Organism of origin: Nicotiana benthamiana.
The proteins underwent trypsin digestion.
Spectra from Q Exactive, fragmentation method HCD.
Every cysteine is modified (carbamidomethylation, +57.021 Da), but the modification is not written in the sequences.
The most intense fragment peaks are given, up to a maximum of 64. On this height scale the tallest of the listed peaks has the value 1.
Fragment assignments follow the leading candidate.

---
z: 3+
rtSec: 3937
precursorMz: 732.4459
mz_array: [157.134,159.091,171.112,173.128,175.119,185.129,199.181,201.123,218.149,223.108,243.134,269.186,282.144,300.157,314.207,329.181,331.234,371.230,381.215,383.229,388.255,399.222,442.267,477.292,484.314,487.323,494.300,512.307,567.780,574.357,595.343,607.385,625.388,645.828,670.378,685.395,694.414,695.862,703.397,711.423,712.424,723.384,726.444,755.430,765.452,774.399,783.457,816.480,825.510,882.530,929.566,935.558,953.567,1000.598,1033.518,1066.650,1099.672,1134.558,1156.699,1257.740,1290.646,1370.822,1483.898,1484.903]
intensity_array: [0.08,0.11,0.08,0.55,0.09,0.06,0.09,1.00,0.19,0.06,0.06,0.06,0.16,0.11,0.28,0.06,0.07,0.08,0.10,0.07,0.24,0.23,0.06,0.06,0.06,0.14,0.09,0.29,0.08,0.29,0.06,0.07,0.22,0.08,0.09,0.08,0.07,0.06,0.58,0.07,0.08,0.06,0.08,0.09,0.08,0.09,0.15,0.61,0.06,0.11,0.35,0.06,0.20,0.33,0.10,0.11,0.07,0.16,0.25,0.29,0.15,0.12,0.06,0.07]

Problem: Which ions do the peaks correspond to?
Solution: y2+ (218.149) | y3+ (331.234) | y4+ (388.255) | y5+ (487.323) | y6+ (574.357) | y7+ (703.397) | y8+ (816.480) | y9+ (929.566) | y10+ (1000.598) | y11+ (1099.672) | y12+ (1156.699) | y13+ (1257.740) | y14+ (1370.822) | y15+ (1483.898) | b2+ (201.123) | b3+ (314.207) | b5+ (512.307) | b7+ (712.424) | b8+ (825.510) | y4-NH3+ (371.230) | b5-H2O+ (494.300) | b6-H2O+ (595.343) | b7-H2O+ (694.414) | a2+ (173.128) | a5+ (484.314) | precursor-H2O+++ (726.444) | AI-CO internal (157.134) | VA internal (171.112) | AI internal (185.129) | LE internal (243.134) | PTT-H2O internal (282.144) | PTT internal (300.157) | TGVA internal (329.181) | PTTV internal (399.222) | PTTVLI internal (625.388) | y15+ isotope (1484.903)

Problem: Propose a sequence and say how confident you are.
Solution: SLIPTTVLITGVAILESVGIAK - very strong, 99%